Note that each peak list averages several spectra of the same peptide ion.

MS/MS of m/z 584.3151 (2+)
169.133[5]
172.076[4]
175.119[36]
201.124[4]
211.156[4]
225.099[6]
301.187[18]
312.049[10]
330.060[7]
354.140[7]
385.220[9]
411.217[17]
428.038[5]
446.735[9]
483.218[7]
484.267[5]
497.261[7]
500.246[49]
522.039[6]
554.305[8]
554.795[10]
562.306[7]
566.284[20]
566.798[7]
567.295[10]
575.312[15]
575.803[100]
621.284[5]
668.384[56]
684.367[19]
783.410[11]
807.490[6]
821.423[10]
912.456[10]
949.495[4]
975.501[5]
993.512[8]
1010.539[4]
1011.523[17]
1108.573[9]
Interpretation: RVEDALHATR
How sure: confident
PTMs: none; Chemical formula: C48H82N18O16; Intensity explained: 70%; Bonds covered: 8 of 9; Protein match: Chaperonin GroEL (groEL, P0A6F5); Residues: 395-404; Protein's organism: Escherichia coli
Peak annotations: 575.803 is parent-NH3++ | 668.384 is y6+ | 500.246 is b4+ | 175.119 is y1+ | 684.367 is b6+ | 1011.523 is y9+ | 411.217 is b7++ | 575.312 is parent-H2O++ | 783.410 is y7+ | 912.456 is y8+ | 821.423 is b7+ | 446.735 is b8++ | 385.220 is b3+ | 993.512 is b9+ | 483.218 is b4-NH3+ | 497.261 is b9++ | 975.501 is b9-H2O+ | 484.267 is y4+

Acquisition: Organism: Escherichia coli. These are HCD spectra.